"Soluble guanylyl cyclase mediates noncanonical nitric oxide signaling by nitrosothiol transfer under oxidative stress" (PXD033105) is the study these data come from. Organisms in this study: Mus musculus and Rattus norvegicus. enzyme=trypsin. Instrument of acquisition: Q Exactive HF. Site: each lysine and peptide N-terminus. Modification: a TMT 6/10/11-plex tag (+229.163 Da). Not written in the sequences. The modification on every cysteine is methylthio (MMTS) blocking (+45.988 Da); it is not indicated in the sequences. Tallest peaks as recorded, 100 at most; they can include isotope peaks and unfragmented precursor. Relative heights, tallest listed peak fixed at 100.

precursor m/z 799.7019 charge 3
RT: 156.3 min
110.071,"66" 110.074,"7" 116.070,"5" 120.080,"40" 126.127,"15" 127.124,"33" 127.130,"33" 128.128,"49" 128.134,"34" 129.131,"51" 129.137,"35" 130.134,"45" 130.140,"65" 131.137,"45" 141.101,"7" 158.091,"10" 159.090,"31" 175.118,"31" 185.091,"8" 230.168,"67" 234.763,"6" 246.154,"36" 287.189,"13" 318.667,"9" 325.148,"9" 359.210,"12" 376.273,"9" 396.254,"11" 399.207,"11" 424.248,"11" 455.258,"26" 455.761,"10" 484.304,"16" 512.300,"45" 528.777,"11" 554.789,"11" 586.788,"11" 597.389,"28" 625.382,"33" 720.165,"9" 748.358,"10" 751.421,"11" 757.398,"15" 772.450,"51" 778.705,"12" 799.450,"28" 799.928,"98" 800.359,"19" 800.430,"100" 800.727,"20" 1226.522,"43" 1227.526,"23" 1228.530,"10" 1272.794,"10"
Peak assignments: 175.118 -> y1, 246.154 -> y2, 1226.522 -> y11, 287.189 -> b1, 512.300 -> b3, 625.382 -> b4, 772.450 -> b5, 455.258 -> b6 2+, 528.777 -> b7 2+, 158.091 -> y1-NH3, 748.358 -> b12-H2O 2+, 484.304 -> a3, 597.389 -> a4, 185.091 -> int(PS), 110.071 -> imm H, 120.080 -> imm F, 230.168 -> whole tag, 126.127 -> tag reporter, 127.124 -> tag reporter, 127.130 -> tag reporter, 128.128 -> tag reporter, 128.134 -> tag reporter, 129.131 -> tag reporter, 129.137 -> tag reporter, 130.134 -> tag reporter, 130.140 -> tag reporter, 131.137 -> tag reporter, 455.761 -> b6 2+ iso1, 1227.526 -> y11 iso1, 1228.530 -> y11 iso2
Top candidate: GPQLFHM[Oxidation]DPSGTFVQCDAR - 0.99
Calculated monoisotopic mass: 2396.0914 Da
Matched intensity: 68%
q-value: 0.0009